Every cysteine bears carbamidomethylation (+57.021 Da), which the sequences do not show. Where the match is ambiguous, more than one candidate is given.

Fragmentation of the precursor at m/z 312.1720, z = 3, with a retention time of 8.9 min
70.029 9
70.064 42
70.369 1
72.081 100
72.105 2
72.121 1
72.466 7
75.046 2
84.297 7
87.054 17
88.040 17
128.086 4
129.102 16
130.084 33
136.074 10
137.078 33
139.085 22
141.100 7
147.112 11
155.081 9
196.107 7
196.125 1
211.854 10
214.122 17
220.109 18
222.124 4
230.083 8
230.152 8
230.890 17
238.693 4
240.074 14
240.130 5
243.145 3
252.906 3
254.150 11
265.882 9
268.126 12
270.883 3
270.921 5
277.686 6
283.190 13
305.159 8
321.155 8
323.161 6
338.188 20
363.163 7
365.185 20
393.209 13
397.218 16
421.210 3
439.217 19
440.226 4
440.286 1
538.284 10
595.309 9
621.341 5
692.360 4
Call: NKPGVYT(+27.99)K
Assignment confidence: 85%
Next best: none in contention
Modifications: formylation on T7
Order not fixed by the main ion series: N1-K2, Y6-T7
Peak identities: 147.112 y1 | 439.217 y3 | 220.109 y3^2 | 538.284 y4 | 595.309 y5 | 692.360 y6 | 243.145 b2 | 397.218 b4 | 129.102 y1-H2O | 130.084 y1-NH3 | 421.210 y3-H2O | 240.130 b5-NH3^2 | 87.054 a1 | 155.081 int(PG) | 254.150 int(PGV) | 70.064 Imm-P | 72.081 Imm-V | 136.074 Imm-Y

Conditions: The origin of the sample is Saprospira sp. CCB-QB6. The sample: strain: CCB-QB6; material: culture supernatant (secreted proteins); medium: high-nutrient; time: 9 h. The protease here was trypsin. Acquisition: CID on 6550 iFunnel Q-TOF LC/MS.